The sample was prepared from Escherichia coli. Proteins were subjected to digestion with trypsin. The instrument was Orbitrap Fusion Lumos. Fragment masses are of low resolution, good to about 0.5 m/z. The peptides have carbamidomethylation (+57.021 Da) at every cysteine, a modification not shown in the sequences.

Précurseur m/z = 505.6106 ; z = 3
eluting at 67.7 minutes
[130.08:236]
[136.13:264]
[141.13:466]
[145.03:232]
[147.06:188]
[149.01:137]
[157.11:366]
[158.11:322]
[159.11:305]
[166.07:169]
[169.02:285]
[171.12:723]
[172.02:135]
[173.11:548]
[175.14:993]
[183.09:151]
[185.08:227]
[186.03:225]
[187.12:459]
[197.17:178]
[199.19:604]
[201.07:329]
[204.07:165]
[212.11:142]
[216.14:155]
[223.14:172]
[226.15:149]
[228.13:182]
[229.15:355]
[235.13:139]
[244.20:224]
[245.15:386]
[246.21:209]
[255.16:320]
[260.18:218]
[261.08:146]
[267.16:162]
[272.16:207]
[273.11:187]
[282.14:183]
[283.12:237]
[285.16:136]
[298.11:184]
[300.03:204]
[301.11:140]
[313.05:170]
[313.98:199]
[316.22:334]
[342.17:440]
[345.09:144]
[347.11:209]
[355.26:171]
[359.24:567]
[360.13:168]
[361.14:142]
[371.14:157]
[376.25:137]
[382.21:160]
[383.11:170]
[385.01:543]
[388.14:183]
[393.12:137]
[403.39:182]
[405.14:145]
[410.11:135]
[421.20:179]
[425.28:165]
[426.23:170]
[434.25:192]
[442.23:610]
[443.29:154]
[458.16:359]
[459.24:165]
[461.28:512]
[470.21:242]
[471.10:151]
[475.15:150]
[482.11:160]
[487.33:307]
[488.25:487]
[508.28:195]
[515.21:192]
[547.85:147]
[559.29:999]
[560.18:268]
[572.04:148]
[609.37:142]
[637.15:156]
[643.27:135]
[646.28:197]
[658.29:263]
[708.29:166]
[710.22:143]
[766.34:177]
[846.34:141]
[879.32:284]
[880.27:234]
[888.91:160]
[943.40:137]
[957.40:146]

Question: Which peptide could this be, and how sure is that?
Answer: EALQVGSLTAIQER (98%)

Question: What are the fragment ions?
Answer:
  157.11 y1-H2O+
  173.11 a2+
  175.14 y1+
  183.09 b2-H2O+
  201.07 b2+
  359.24 y6++
  442.23 b4+
  443.29 b4+ isotope
  488.25 y9++

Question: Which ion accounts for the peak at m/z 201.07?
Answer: Identity of m/z 201.07: b2+ - the first 2 residues (EA), charge 1+.

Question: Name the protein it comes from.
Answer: Thymidine kinase (tdk, P0A3L9), residues 188 to 201.

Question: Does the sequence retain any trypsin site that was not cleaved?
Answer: It has none.

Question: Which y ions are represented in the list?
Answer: y1, y6 and y9.